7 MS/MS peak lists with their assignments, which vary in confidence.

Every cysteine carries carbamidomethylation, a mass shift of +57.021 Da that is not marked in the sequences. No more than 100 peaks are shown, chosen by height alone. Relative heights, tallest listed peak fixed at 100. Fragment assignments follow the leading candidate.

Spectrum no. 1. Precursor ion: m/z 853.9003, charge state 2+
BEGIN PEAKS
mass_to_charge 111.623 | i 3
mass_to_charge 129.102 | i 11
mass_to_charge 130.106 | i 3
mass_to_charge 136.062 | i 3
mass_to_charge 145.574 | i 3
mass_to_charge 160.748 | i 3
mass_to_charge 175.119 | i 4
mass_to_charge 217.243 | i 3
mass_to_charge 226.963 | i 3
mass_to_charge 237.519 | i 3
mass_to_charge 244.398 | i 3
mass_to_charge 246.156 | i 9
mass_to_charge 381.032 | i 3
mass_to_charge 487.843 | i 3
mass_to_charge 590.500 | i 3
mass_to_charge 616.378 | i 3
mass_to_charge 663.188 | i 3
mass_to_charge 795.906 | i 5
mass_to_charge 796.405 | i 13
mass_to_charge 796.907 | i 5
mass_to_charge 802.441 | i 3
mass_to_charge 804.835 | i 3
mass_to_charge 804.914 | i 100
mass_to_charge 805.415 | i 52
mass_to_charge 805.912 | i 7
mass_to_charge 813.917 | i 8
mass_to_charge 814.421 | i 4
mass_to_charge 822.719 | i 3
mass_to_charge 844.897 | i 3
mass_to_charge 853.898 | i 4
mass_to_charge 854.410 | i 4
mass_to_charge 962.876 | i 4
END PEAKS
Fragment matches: none
Sequence: unassigned

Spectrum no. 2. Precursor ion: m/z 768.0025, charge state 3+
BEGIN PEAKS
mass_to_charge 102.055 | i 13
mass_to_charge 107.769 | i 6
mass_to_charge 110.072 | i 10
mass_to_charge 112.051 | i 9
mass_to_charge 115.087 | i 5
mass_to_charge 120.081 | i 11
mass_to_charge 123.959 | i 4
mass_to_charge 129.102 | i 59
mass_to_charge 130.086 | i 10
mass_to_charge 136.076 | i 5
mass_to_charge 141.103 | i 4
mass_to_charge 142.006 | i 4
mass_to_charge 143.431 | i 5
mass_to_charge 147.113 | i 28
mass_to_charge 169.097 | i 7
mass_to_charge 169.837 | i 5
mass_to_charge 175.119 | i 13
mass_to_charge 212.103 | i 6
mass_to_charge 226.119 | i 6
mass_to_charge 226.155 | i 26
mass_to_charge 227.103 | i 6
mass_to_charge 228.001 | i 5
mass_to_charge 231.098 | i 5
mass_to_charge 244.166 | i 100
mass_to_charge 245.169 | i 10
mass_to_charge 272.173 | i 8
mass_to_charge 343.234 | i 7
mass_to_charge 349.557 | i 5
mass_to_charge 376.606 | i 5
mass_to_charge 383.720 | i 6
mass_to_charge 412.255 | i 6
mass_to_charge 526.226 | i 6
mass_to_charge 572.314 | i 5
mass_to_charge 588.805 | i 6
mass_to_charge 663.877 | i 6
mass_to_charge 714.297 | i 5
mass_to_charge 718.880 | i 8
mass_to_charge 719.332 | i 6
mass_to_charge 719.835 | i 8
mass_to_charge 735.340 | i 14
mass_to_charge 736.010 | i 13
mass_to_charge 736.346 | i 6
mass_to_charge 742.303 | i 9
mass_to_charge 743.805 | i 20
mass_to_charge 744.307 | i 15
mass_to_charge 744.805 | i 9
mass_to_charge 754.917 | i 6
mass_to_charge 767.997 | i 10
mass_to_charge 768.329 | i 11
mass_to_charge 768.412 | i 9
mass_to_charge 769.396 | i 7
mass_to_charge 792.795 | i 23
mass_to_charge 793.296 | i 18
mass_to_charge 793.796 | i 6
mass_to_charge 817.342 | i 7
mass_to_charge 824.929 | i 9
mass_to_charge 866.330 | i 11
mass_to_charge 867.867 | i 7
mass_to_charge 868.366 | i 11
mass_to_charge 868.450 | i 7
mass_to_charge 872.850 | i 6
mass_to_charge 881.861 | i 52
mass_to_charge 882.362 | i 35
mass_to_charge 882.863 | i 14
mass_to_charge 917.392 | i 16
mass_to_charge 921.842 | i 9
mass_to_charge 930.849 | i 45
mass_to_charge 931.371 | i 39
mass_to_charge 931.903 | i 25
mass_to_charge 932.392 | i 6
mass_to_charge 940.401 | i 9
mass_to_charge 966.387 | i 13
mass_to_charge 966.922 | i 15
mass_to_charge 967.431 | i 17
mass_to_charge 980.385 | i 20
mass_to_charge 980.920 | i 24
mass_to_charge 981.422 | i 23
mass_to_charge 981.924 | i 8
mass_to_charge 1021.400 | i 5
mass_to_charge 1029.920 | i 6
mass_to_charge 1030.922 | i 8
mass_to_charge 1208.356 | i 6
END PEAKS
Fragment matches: none
Sequence: unidentified

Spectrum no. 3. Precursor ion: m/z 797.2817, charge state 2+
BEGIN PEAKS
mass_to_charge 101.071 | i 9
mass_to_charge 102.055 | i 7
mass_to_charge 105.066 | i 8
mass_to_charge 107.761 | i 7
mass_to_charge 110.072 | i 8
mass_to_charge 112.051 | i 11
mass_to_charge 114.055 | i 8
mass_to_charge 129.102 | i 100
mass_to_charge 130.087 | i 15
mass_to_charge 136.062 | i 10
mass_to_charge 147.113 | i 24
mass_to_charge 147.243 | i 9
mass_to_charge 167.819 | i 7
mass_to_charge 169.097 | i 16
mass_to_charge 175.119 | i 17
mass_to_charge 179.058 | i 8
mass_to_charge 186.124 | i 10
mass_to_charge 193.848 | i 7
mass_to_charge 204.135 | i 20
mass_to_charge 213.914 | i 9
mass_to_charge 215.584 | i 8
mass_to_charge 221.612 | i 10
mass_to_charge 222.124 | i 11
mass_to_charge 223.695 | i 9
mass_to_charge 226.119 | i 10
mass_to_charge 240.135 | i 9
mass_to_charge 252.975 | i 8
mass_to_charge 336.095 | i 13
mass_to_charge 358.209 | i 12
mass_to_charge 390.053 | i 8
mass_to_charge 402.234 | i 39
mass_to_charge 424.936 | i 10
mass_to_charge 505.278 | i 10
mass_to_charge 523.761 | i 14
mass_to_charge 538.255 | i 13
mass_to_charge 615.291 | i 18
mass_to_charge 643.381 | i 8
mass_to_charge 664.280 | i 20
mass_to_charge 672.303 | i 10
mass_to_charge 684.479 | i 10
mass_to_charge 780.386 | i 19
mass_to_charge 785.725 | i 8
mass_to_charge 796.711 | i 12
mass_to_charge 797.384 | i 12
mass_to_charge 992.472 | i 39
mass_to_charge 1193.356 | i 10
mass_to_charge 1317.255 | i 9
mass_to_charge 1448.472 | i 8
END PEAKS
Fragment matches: none
Sequence: no reliable match

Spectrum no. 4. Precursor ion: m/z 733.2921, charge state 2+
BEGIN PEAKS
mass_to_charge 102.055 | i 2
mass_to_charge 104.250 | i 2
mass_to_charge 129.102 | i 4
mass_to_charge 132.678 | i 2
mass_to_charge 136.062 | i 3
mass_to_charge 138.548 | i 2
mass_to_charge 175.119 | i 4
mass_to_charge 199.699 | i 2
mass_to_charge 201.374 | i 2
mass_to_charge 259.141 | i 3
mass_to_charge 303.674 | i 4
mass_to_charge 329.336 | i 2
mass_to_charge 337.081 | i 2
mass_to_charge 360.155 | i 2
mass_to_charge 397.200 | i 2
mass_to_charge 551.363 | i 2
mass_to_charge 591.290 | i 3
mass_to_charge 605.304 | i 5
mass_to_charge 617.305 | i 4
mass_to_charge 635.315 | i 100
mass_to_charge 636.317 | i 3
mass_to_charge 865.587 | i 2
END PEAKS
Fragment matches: none
Sequence: unknown

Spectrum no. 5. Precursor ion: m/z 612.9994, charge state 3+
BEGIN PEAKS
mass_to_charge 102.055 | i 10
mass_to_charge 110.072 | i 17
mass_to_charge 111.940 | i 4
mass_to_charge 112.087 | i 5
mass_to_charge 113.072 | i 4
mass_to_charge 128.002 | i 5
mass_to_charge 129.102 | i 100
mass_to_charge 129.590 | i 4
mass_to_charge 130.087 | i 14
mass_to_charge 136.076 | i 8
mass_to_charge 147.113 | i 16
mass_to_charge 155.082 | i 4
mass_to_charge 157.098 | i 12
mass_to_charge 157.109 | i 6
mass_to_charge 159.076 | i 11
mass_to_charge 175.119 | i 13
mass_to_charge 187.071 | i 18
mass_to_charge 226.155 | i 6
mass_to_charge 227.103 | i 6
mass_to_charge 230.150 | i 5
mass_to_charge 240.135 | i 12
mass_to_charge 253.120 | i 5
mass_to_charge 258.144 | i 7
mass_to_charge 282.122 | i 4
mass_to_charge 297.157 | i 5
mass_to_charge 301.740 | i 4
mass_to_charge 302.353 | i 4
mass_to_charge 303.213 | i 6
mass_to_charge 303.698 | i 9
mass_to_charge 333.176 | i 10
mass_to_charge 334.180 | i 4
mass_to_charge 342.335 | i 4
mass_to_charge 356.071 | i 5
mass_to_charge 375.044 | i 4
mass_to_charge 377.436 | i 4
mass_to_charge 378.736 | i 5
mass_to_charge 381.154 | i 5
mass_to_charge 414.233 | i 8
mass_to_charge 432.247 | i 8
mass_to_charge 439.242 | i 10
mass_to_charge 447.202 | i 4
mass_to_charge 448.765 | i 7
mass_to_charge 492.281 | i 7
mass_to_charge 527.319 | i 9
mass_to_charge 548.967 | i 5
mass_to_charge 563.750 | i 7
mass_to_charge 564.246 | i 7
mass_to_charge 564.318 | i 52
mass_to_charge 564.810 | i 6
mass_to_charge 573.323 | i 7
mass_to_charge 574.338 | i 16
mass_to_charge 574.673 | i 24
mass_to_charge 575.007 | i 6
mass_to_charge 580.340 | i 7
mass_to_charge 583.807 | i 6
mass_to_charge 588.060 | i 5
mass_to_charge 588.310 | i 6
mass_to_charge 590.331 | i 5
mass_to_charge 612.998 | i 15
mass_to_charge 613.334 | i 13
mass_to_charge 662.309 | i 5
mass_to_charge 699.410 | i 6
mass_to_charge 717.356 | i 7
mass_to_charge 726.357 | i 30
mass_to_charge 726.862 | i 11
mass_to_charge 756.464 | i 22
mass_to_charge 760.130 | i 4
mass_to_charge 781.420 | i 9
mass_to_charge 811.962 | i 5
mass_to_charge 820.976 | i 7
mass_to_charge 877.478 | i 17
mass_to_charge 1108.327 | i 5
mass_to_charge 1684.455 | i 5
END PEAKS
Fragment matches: 102.055 [imm(E)], 129.102 [a_2], 130.087 [y_1-NH3], 147.113 [y_1], 157.098 [b_2], 258.144 [a_3], 333.176 [y_3], 334.180 [y_3 13C], 378.736 [y_7++], 414.233 [b_4], 432.247 [y_4], 448.765 [b_9-H2O++], 492.281 [b_10-H3PO4++], 527.319 [b_5], 580.340 [precursor-H3PO4+++], 612.998 [precursor+++], 613.334 [precursor+++ 13C], 699.410 [b_7], 756.464 [y_7], 781.420 [b_15++]
Sequence: VGEKLATKSS[+79.9663]PVKVGEK
Confidence: tentative
Alternative assignments: VGEKLATKS[+79.9663]SPVKVGEK, tentative
The doubt is over which residue is modified.
Protein match: DNA ligase 3 (LIG3, P49916)
Species: Homo sapiens

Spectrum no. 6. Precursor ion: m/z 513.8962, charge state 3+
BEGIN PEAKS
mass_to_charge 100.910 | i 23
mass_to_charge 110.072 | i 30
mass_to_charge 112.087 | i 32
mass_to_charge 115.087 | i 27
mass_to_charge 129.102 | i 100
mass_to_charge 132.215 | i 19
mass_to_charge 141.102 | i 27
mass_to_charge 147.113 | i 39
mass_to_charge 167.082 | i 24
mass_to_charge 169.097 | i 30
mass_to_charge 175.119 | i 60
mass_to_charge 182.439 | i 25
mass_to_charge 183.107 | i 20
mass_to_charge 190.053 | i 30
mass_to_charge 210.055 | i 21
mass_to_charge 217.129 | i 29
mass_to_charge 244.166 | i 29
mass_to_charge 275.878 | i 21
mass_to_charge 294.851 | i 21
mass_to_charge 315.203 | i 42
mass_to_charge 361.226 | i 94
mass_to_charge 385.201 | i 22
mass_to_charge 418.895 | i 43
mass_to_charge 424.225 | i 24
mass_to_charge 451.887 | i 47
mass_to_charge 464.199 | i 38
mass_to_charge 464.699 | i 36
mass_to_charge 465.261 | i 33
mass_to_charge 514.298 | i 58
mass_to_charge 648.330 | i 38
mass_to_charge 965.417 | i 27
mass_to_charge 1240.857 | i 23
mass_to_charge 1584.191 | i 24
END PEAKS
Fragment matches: none
Sequence: no reliable match

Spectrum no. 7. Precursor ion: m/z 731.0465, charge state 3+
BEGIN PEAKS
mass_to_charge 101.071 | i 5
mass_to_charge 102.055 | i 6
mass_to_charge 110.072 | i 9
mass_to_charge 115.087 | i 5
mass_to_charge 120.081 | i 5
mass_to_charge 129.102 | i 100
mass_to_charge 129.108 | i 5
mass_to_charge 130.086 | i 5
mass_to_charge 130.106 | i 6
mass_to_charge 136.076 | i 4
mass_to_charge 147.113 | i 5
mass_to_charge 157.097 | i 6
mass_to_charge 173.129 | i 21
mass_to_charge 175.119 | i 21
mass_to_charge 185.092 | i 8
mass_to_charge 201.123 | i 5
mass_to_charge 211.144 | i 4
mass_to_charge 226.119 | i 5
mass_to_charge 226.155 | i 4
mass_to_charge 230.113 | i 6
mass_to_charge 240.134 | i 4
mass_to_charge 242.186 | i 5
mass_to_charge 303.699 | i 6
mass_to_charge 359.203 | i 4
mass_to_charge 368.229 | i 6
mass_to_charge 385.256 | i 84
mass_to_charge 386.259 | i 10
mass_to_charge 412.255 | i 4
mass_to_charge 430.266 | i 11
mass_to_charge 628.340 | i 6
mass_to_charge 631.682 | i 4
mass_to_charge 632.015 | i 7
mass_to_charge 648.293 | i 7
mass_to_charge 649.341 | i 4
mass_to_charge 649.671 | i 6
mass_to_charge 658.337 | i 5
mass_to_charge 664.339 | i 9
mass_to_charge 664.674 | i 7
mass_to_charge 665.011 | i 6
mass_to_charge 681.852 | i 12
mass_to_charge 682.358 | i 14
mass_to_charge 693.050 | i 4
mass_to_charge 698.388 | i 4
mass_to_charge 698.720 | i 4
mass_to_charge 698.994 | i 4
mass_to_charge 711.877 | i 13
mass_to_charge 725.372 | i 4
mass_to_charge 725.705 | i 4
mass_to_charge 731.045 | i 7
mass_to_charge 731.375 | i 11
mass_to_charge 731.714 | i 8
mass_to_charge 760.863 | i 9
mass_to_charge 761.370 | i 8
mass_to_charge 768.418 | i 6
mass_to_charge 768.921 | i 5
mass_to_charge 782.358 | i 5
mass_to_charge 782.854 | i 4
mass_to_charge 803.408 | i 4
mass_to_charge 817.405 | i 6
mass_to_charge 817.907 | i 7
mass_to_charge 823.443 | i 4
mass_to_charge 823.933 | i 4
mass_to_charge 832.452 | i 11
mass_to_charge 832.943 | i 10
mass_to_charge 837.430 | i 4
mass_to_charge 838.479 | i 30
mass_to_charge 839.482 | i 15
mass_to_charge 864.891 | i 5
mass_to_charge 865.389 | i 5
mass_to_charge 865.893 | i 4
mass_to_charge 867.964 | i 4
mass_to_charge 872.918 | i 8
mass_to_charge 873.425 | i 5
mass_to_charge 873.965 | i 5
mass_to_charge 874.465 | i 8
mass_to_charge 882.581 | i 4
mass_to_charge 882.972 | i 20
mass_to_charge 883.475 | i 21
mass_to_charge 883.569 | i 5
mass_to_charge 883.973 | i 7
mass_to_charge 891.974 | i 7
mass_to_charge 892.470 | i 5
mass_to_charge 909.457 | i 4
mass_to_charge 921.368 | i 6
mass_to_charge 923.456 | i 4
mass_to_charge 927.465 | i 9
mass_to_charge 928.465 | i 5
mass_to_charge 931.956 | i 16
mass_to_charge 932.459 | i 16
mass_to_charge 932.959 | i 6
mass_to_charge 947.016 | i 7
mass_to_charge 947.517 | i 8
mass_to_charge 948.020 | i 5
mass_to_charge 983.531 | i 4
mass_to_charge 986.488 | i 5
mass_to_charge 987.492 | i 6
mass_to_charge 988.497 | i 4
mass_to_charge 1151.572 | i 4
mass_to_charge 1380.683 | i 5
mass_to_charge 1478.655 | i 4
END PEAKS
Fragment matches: 101.071 [imm(Q)], 173.129 [a_2], 175.119 [y_1], 201.123 [b_2], 211.144 [internal-PL], 226.119 [internal-PQ], 230.113 [internal-TQ], 242.186 [internal-LK], 368.229 [y_3-NH3], 385.256 [y_3], 386.259 [y_3 13C], 412.255 [b_4-H2O], 430.266 [b_4], 628.340 [b_12-H3PO4++], 664.339 [y_17+++], 664.674 [y_17+++ 13C], 665.011 [y_17+++ 13C2], 698.388 [precursor-H3PO4+++], 698.720 [precursor-H3PO4+++ 13C], 711.877 [y_13-H3PO4++], 725.372 [precursor-NH3+++], 725.705 [precursor-NH3+++ 13C], 731.045 [precursor+++], 731.375 [precursor+++ 13C], 731.714 [precursor+++ 13C2], 760.863 [y_13++], 761.370 [y_13++ 13C], 768.418 [y_14-H3PO4++], 768.921 [y_14-H3PO4++ 13C], 817.405 [y_14++], 817.907 [y_14++ 13C], 832.452 [y_15-H3PO4++], 832.943 [y_15-H3PO4++ 13C], 837.430 [b_15-H2O++], 838.479 [y_7], 839.482 [y_7 13C], 872.918 [y_15-NH3++], 873.425 [y_15-NH3++ 13C], 882.972 [y_16-H3PO4++], 883.475 [y_16-H3PO4++ 13C], 883.973 [y_16-H3PO4++ 13C2], 923.456 [y_16-NH3++], 931.956 [y_16++], 932.459 [y_16++ 13C], 932.959 [y_16++ 13C2], 947.016 [y_17-H3PO4++], 947.517 [y_17-H3PO4++ 13C], 948.020 [y_17-H3PO4++ 13C2]
Sequence: SLKTQLSQGRSS[+79.9663]PQLDPLR
Confidence: fairly confident
Alternative assignments: SLKTQLSQGRS[+79.9663]SPQLDPLR, doubtful
The doubt is over which residue is modified.
Modifications: phosphorylation on S12
Protein match: Protein LSM14 homolog A (LSM14A, Q8ND56)
Species: Homo sapiens

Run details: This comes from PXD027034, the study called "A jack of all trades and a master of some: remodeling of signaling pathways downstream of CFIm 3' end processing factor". The sample originates from Homo sapiens. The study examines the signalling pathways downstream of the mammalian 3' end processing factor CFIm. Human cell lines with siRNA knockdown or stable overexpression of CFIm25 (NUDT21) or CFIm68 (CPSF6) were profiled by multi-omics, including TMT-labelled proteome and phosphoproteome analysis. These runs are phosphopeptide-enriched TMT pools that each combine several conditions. The data come from Q Exactive HF.